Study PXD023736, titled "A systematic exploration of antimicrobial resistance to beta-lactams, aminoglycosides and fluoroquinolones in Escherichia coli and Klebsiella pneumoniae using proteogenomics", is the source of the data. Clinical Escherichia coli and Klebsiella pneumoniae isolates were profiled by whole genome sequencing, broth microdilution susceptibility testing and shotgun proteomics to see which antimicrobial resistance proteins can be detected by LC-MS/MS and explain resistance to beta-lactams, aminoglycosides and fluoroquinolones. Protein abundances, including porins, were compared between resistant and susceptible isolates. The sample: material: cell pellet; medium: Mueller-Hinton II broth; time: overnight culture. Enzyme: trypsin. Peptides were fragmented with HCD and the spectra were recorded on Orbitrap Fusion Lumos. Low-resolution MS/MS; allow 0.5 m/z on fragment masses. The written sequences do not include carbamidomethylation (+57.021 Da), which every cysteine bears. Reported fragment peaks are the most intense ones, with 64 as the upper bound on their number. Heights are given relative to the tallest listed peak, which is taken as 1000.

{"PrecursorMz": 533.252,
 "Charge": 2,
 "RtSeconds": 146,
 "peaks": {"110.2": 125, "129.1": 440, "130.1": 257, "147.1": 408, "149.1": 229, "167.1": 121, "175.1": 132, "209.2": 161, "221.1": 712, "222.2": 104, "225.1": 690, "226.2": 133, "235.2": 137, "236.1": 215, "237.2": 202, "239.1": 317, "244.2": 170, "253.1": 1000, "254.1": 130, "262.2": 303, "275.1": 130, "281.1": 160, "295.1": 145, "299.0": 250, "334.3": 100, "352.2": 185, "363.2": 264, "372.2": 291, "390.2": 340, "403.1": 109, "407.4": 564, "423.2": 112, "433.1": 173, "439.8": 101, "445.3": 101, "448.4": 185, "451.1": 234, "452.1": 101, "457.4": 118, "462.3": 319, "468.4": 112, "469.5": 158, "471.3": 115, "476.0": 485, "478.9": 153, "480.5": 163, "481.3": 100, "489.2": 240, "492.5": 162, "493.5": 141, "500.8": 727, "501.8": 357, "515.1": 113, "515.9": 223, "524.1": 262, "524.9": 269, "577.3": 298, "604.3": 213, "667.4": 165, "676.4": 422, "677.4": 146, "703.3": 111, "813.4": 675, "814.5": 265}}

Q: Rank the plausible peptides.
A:
1. DHHVDVTDK 0.99

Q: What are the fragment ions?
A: 253.1 (b2), 225.1 (a2), 813.4 (y7), 407.4 (y7^2), 476.0 (y8^2), 129.1 (y1-H2O), 676.4 (y6), 147.1 (y1), 390.2 (b3), 462.3 (y4), 262.2 (y2), 577.3 (y5), 372.2 (b3-H2O), 814.5 (y7 13C), 363.2 (y3), 489.2 (b4), 604.3 (b5), 677.4 (y6 13C), 703.3 (b6), 445.3 (y4-NH3)

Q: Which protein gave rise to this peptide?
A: alcohol dehydrogenase (adhP, Q8XEF9), residues 19 to 27 (shared; other genes: 1).

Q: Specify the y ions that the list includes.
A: y1, y2, y3, y4, y5, y6, y7 and y8.

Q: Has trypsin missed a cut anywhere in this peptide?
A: Zero missed sites.

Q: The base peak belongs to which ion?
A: It is b2 at m/z 253.1: the first 2 residues (DH), charge 1+.